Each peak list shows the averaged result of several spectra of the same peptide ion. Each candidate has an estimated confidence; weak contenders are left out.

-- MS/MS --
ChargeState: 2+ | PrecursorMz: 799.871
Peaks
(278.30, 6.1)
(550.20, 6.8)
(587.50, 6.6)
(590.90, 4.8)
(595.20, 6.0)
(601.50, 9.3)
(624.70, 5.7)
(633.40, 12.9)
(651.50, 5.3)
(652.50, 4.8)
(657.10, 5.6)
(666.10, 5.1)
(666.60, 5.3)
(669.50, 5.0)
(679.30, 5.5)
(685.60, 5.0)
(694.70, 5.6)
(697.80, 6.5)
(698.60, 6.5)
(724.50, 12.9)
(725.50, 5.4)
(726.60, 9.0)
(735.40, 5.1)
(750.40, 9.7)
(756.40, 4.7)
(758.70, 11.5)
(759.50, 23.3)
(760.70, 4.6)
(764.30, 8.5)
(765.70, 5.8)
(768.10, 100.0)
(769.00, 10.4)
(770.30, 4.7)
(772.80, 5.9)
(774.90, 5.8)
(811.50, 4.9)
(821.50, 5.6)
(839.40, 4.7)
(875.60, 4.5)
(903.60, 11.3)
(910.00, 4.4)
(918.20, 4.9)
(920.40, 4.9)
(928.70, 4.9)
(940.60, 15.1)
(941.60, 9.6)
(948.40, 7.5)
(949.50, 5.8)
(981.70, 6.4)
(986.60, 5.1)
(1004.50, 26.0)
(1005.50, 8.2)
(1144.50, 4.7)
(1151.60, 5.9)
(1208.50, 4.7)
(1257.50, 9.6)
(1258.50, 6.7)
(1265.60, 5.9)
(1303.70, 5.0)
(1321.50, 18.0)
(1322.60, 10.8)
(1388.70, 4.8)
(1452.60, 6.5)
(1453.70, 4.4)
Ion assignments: y2 +MK = 278.30 | y5 +M[Oxidation]LI = 651.50 | y7 +DH = 903.60 | y8 +T = 1004.50 | y9 +F = 1151.60 | y10 +N = 1265.60 | y11 2+ +E = 697.80 | y12 2+ +G = 726.60 | b5 = 595.20 | b8 +TDH = 948.40 | b10 +M[Oxidation]L = 1208.50 | b11 +I = 1321.50 | b12 +M = 1452.60 | b6-NH3 = 679.30 | b11-H2O = 1303.70 | a8 = 920.40 | y5-H2O or y10 2+ = 633.40 | b8 isotope = 949.50 | y8 isotope = 1005.50 | b11 isotope = 1322.60 | b12 isotope = 1453.70
Call: FGENFTDHM[Oxidation]LIMK - 99%
Molecular formula: C71H107N17O21S2; Theoretical neutral mass: 1597.7269 Da; Protein: Branched-chain-amino-acid aminotransferase, mitochondrial (eca39, O14370); Residues: 84-96; Species: Schizosaccharomyces pombe

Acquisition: The specimen is from Schizosaccharomyces pombe. Fragmentation | CID. Fragment m/z values are accurate only to about 0.5.